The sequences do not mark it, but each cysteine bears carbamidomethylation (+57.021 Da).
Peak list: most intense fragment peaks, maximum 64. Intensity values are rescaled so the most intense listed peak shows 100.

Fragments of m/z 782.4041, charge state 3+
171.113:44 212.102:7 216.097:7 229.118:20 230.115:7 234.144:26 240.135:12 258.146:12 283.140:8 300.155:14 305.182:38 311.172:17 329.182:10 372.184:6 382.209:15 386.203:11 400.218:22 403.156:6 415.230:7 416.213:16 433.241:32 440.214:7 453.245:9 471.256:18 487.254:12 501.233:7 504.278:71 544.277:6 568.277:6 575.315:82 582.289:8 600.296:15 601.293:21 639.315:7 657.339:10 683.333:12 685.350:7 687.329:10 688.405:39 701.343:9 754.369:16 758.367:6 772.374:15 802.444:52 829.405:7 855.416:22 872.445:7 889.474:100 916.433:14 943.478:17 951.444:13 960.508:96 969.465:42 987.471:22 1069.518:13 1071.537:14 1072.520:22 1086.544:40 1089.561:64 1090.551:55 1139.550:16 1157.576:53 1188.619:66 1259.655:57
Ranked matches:
1. VASAAAETATNVAVEASNLAAQASK (99%)
Modified residues: none
Formula: C97H165N29O38
Calculated monoisotopic mass: 2344.1870 Da
Error: +1.5 ppm
Share of listed intensity explained: 86%
Bonds covered: 21 of 24
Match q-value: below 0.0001
Protein match: Uncharacterized protein (SMACR_05340, A0A8S8ZSR6)
Position in protein: 7-31
Species: Sordaria macrospora
Stretches of unproven order: V1-A2, T10-N11, S24-K25
Peaks accounted for:
171.113 44 b(2)
212.102 7 internal ASA-H2O
216.097 7 internal TN
229.118 20 internal VE
230.115 7 internal ASA
234.144 26 y(2)
240.135 12 b(3)-H2O
258.146 12 b(3)
283.140 8 unassigned
300.155 14 internal AVE
305.182 38 y(3)
311.172 17 b(4)-H2O
329.182 10 b(4)
372.184 6 unassigned
382.209 15 b(5)-H2O
386.203 11 internal ATNV
400.218 22 b(5)
403.156 6 unassigned
415.230 7 y(4)-H2O
416.213 16 y(4)-NH3
433.241 32 y(4)
440.214 7 unassigned
453.245 9 b(6)-H2O
471.256 18 b(6)
487.254 12 y(5)-NH3
501.233 7 unassigned
504.278 71 y(5)
544.277 6 unassigned
568.277 6 unassigned
575.315 82 y(6)
582.289 8 b(7)-H2O
600.296 15 b(7)
601.293 21 unassigned
639.315 7 unassigned
657.339 10 unassigned
683.333 12 b(8)-H2O
685.350 7 unassigned
687.329 10 unassigned
688.405 39 y(7)
701.343 9 b(8)
754.369 16 b(9)-H2O
758.367 6 unassigned
772.374 15 b(9)
802.444 52 y(8)
829.405 7 unassigned
855.416 22 b(10)-H2O
872.445 7 y(9)-NH3
889.474 100 y(9)
916.433 14 unassigned
943.478 17 y(10)-NH3
951.444 13 unassigned
960.508 96 y(10)
969.465 42 b(11)-H2O
987.471 22 b(11)
1069.518 13 b(12)-NH3
1071.537 14 y(11)-H2O
1072.520 22 y(11)-NH3
1086.544 40 b(12)
1089.561 64 y(11)
1090.551 55 unassigned
1139.550 16 unassigned
1157.576 53 b(13)
1188.619 66 y(12)
1259.655 57 y(13)

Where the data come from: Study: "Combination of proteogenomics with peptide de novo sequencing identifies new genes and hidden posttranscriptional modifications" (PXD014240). This one is from Sordaria macrospora. Sample details: strain: R19027 (wild type); genotype: wild type; genome: PRJNA391581; material: mycelium; time: 7 days; medium: BMM liquid medium; method: trypsin digestion, pH 8. Protease for the digest: trypsin.